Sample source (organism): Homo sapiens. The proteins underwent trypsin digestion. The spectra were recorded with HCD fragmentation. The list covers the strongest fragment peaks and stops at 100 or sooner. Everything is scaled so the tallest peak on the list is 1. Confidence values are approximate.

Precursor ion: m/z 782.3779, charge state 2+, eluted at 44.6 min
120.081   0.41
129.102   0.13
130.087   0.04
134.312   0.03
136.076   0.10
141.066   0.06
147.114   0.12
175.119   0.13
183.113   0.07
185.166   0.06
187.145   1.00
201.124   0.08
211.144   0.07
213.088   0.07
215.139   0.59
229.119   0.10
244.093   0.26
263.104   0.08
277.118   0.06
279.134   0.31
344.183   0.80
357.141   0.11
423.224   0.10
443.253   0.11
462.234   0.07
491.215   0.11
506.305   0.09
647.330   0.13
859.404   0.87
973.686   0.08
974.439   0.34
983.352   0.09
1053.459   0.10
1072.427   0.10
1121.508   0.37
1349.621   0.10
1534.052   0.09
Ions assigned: 175.119 y1; 647.330 y5; 859.404 y7; 974.439 y8; 1121.508 y9; 1349.621 y11; 215.139 b2; 344.183 b3; 443.253 b4; 187.145 a2; 201.124 int EV-28; 213.088 int DP; 229.119 int EV; 263.104 int FD; 491.215 int EVFD; 120.081 F immonium
Top hit: TIEVFDPDANTWR
Certainty: 0.99
Mods: none; Molecular formula: C70H102N18O23; Monoisotopic mass: 1562.7365 Da; Share of listed intensity explained: 71%; Protein: Kelch-like protein 20 (KLHL20, Q9Y2M5); Position in protein: 570-582; Species: Homo sapiens; Neutral mass: 1562.741 Da; Order taken from the database: T1-I2, P7-D8, A9-W12